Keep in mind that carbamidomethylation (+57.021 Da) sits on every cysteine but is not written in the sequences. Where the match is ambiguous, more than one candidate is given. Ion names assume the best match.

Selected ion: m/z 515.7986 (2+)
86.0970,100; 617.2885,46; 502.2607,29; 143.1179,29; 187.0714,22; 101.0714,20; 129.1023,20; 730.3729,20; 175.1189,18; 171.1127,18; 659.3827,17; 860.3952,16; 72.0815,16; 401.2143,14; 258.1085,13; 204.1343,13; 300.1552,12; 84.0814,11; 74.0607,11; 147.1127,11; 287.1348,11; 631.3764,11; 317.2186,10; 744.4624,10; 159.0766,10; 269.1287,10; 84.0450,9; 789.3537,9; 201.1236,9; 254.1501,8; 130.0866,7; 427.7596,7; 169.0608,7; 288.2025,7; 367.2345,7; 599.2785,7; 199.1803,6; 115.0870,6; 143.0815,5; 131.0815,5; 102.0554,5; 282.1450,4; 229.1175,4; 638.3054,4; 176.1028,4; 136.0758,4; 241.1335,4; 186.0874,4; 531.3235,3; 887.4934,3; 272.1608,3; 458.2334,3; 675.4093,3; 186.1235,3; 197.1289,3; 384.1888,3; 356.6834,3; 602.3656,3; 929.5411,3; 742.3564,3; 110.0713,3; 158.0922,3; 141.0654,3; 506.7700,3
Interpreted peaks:
147.1127	y1 +K
204.1343	y2 +G
317.2186	y3 +L
631.3764	y6 +NTV
744.4624	y7 +I
929.5411	y9 +GQ
159.0766	b2 +TG
287.1348	b3 +Q
129.1023	y1-H2O
130.0866	y1-NH3
186.1235	y2-H2O
427.7596	y8-H2O++
141.0654	b2-H2O
74.0607	a1
131.0815	a2
72.0815	imm V
84.0450	imm Q-NH3
84.0814	imm K-NH3
86.0970	imm L/I
101.0714	imm Q
Proposed sequence: TGQINTVLGK
How sure: firm
Alternatives: -
Mods: none
Elemental formula: C44H79N13O15
Error: +0.8 ppm
Matched intensity: 42%
Cleavages seen: 7 of 9
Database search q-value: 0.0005
Source protein: Carbamoyl phosphate synthase large chain (carB, A0A3G8M6W3)
Order taken from the database: N5-V7
Probably mixed in: EGLIDTPER, 2+, precursor 515.26. Ions: y1 175.1189, b2 187.0714, b3 300.1552, y3 401.2143, y4 502.2607, y5 617.2885, y6 730.3729

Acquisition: The sample under study is from Methylocystis hydrogenophila. Sample details: strain: SC2; material: cells. Proteins were proteolysed with trypsin. Source instrument: Q Exactive.